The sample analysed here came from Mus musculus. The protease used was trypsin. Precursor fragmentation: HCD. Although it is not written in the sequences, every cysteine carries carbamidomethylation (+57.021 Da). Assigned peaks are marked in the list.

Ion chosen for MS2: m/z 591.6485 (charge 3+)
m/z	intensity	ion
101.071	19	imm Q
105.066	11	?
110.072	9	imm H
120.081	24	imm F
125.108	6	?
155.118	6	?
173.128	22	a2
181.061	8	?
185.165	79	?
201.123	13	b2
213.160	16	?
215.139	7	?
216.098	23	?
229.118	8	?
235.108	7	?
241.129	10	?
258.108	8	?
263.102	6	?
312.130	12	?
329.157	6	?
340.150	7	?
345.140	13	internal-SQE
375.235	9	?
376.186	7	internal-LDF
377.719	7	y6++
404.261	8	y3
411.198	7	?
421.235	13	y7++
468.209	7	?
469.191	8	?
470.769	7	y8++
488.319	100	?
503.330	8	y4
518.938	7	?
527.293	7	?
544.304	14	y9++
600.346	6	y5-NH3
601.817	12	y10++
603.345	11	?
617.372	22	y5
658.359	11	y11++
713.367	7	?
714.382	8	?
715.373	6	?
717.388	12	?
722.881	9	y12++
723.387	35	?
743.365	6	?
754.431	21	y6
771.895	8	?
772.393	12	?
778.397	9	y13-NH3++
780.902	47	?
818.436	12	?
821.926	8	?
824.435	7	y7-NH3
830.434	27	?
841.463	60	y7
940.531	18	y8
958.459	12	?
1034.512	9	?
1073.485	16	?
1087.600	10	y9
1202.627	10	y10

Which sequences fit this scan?
LSQELDFVSHNVRTK (confident, 99%)

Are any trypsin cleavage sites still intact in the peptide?
1 missed: after R13.